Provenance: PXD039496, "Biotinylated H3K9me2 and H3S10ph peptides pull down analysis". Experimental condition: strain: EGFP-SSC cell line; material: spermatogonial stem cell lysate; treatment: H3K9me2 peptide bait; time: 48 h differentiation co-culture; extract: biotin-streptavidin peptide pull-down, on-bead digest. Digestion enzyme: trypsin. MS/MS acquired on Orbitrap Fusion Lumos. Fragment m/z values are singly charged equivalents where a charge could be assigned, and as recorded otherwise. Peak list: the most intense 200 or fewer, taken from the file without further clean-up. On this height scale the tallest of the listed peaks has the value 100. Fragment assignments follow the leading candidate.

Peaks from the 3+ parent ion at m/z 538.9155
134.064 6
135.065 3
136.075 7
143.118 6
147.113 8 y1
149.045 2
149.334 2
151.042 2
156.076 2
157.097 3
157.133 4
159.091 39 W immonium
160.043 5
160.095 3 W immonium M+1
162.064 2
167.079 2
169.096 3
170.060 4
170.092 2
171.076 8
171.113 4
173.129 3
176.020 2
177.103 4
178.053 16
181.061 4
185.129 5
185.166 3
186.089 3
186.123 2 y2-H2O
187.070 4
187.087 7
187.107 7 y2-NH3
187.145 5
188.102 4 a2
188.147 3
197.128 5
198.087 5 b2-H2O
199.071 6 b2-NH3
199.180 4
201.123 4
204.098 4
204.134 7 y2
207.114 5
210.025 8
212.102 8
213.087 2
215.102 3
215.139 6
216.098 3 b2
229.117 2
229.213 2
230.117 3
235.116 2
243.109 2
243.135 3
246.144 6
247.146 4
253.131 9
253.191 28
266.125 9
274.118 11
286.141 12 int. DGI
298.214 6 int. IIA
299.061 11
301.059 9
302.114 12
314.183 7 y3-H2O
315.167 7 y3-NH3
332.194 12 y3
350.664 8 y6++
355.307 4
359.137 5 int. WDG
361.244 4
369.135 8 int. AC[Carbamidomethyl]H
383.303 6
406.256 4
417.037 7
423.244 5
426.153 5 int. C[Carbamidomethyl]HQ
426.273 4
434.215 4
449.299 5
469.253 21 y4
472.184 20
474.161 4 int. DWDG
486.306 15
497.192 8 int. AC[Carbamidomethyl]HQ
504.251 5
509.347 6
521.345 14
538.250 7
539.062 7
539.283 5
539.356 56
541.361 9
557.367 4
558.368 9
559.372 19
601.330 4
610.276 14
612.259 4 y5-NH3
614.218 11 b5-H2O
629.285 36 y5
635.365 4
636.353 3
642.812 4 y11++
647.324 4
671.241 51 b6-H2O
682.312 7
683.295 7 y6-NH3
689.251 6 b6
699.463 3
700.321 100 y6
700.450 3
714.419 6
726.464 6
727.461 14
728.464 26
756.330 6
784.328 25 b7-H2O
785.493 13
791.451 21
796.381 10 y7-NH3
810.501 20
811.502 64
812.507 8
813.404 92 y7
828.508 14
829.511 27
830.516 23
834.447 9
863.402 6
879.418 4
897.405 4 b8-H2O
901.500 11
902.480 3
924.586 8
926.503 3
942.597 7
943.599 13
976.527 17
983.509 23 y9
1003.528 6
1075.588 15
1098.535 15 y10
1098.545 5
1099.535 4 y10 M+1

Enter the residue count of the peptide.
14 residues.

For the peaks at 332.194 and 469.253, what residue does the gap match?
Observed 137.059, residue mass 137.059, matched to histidine (H).

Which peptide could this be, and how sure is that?
QSDWDGIIAC[Carbamidomethyl]HQGK - 0.99